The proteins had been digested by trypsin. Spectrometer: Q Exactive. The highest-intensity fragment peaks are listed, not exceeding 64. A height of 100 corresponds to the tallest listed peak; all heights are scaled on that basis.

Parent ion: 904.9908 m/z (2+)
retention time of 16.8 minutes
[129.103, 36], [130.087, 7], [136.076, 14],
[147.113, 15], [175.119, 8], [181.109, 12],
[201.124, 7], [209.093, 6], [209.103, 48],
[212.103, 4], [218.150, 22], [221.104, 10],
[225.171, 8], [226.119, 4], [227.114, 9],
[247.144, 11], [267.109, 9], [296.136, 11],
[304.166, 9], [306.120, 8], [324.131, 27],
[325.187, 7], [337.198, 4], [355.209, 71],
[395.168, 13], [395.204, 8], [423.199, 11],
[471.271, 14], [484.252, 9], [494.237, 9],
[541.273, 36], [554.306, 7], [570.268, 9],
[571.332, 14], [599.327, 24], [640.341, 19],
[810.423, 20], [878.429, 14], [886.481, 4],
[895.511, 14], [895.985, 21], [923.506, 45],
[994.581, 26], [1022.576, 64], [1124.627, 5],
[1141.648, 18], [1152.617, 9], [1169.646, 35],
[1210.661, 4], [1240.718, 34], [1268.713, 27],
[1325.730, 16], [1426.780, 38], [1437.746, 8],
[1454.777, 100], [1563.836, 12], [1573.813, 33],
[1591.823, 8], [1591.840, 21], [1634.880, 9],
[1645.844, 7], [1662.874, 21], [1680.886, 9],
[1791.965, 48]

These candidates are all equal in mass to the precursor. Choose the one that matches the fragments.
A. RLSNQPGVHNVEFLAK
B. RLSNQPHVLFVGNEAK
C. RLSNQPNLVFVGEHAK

Choice C, RLSNQPNLVFVGEHAK.

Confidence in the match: very strong, 99%
Peak labels:
y1: 147.11
y2: 218.15
y3: 355.21
y4: 484.25
y5: 541.27
y6: 640.34
y8: 886.48
y11: 1210.66
b4: 471.27
b5: 599.33
b7: 810.42
b8: 923.51
b9: 1022.58
b10: 1169.65
b11: 1268.71
b12: 1325.73
b13: 1454.78
b14: 1591.84
b15: 1662.87
y1-H2O: 129.10
y1-NH3: 130.09
y2-NH3: 201.12
y3-H2O: 337.20
y15-H2O: 1634.88
b10-NH3: 1152.62
b13-NH3: 1437.75
b14-H2O: 1573.81
b15-NH3: 1645.84
a5: 571.33
a8: 895.51
a9: 994.58
a10: 1141.65
a11: 1240.72
a13: 1426.78
a14: 1563.84
precursor-H2O²⁺: 895.99
int HA-CO: 181.11
int HA: 209.10
int PN: 212.10
int QP: 226.12
int VF: 247.14
int EH: 267.11
int FVG: 304.17
int GEH-H2O: 306.12
int GEH: 324.13
int PNL: 325.19
int GEHA: 395.17
int VGEH: 423.20